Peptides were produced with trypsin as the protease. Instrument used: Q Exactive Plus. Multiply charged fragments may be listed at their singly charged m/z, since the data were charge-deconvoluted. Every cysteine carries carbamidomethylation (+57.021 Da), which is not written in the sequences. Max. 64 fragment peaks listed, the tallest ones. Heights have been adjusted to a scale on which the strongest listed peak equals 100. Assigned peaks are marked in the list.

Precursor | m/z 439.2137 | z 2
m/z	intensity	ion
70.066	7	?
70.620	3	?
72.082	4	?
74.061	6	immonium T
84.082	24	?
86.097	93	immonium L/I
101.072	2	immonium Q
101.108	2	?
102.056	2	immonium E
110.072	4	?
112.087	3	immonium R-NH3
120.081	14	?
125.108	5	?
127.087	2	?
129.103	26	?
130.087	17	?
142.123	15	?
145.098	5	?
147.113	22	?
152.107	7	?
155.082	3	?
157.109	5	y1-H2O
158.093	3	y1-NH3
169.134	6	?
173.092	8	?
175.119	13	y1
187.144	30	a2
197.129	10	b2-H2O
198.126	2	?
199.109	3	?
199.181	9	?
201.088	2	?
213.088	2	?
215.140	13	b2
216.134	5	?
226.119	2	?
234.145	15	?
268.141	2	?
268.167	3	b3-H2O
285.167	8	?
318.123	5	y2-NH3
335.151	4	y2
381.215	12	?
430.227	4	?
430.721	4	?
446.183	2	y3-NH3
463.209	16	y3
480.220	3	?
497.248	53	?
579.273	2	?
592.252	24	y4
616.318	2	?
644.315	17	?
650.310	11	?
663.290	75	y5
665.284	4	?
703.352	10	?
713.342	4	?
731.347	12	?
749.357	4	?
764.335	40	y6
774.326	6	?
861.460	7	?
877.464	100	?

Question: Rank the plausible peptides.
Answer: LTAEQCR, 99%